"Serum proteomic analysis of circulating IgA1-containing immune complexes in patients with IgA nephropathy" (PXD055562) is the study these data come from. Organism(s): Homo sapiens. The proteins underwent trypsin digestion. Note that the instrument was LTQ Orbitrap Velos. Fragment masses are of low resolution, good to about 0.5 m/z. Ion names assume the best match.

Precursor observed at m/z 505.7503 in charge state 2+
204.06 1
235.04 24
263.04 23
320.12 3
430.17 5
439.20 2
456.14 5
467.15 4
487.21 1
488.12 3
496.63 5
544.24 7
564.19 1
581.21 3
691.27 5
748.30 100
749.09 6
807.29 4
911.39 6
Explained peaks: 204.06 (y2 +GK), 430.17 (y4 +PE), 544.24 (y5 +N), 691.27 (y6 +F), 748.30 (y7 +G), 911.39 (y8 +Y), 456.14 (y8^2+), 263.04 (b2 +VY), 320.12 (b3 +G), 467.15 (b4 +F), 581.21 (b5 +N), 807.29 (b7 +PE), 564.19 (b5-NH3), 235.04 (a2), 439.20 (a4), 496.63 (p-H2O^2+)
Likeliest peptide: VYGFNPEGK
Match confidence: 0.99
Other contenders: none
Modified residues: none; Theoretical neutral mass: 1009.4869 Da; Intensity explained: 95%; Backbone bonds with an ion: 6 of 8; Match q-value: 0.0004; From protein: Apolipoprotein B-100 (APOB, P04114); Location: 102-110; Neutral mass: 1009.486 Da; Specificity: one end was not made by the enzyme